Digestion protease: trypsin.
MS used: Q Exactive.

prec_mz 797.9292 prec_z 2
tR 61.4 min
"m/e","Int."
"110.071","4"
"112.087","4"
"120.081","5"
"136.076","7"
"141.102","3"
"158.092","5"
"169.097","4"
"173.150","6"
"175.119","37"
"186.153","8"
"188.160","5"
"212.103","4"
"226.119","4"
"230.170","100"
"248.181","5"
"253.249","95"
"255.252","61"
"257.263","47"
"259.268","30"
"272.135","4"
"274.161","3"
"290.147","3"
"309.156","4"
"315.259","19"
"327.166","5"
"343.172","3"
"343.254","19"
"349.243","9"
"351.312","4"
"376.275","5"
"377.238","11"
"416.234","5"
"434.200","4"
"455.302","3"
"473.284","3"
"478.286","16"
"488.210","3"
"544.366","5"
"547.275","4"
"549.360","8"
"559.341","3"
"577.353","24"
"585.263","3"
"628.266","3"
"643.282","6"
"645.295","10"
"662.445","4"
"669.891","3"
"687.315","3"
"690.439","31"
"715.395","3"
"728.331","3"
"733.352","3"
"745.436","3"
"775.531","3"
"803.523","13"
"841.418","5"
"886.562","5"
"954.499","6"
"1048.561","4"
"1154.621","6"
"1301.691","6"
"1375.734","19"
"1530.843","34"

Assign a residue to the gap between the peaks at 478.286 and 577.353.
Observed difference: 99.067. Matching residue: valine (V). Residue mass: 99.068.

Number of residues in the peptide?
The peptide is 12 residues long.

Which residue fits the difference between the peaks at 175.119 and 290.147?
The peaks are 115.028 apart, matching aspartate (D) with residue mass 115.027.

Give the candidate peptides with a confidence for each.
(+229.16)-FTVLLM(+15.99)PNGSDR
Confidence in the match: firm

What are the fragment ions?
whole tag = 230.170 | y1+ = 175.119 | b4+ = 690.439 | b3+ = 577.353 | b2+ = 478.286 | b5+ = 803.523 | b1+ = 377.238 | y6+ = 645.295 | a1+ = 349.243 | a3+ = 549.360 | y11-CH4SO+ = 1154.621 | y9-CH4SO+ = 954.499 | y1-NH3+ = 158.092 | Imm-F = 120.081 | y8-CH4SO+ = 841.418 | b6-CH4SO+ = 886.562 | y4+ = 434.200 | a4+ = 662.445 | y2-H2O+ = 272.135 | Imm-R-NH3 = 112.087 | a5+ = 775.531 | b3-H2O+ = 559.341 | y7-CH4SO+ = 728.331 | y6-NH3+ = 628.266 | y2+ = 290.147

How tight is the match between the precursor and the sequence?
Expected m/z 797.9267; deviation +3.2 ppm.

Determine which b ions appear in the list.
b1, b2, b3, b4 and b5.

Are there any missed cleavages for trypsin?
There are none.

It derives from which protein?
ERBB-3 BINDING PROTEIN 1 (KIW84_056729, A0A9D4X406, Pisum sativum), residues 317 to 328 (shared; other genes: 1).